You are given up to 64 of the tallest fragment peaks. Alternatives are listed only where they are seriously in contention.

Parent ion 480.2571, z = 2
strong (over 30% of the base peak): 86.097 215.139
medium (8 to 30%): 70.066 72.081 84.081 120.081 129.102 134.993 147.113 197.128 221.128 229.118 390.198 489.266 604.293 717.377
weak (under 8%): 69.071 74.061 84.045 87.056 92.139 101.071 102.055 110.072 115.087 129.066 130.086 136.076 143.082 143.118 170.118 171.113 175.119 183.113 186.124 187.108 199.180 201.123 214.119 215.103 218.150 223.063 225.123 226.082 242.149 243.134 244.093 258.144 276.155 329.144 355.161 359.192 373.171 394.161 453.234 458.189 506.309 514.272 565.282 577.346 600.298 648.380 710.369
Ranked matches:
* EIIDVNEK: 0.99
Formula: C41H70N10O16; Calculated monoisotopic mass: 958.4971 Da; Backbone bonds with an ion: 6 of 7; Measured neutral mass: 958.500 Da
Matched peaks: 72.081 is immonium V; 84.045 is immonium E-18; 84.081 is immonium K-17; 86.097 is immonium L/I; 87.056 is immonium N; 102.055 is a1; 129.102 is y1-18; 130.086 is y1-17; 147.113 is y1; 186.124 is int VN-28; 187.108 is int DV-28; 201.123 is int ID-28; 214.119 is int VN; 215.103 is int DV; 215.139 is a2; 225.123 is b2-18; 226.082 is int NE-18; 229.118 is int ID; 243.134 is b2; 244.093 is int NE; 258.144 is y2-18; 276.155 is y2; 329.144 is int DVN; 359.192 is y6(2+); 373.171 is y3-17; 390.198 is y3; 453.234 is b4-18; 458.189 is int DVNE; 489.266 is y4; 604.293 is y5; 717.377 is y6

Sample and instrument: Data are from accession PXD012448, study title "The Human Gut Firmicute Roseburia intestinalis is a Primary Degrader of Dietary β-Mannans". The sample analysed here came from Roseburia intestinalis L1-82. The sample: strain: L1-82; genome: PRJNA30005; medium: YCFA with 0.5% acetylated galactoglucomannan; time: mid-exponential phase. Proteolysis: trypsin. The measurements used Q Exactive as the mass spectrometer and HCD for fragmentation.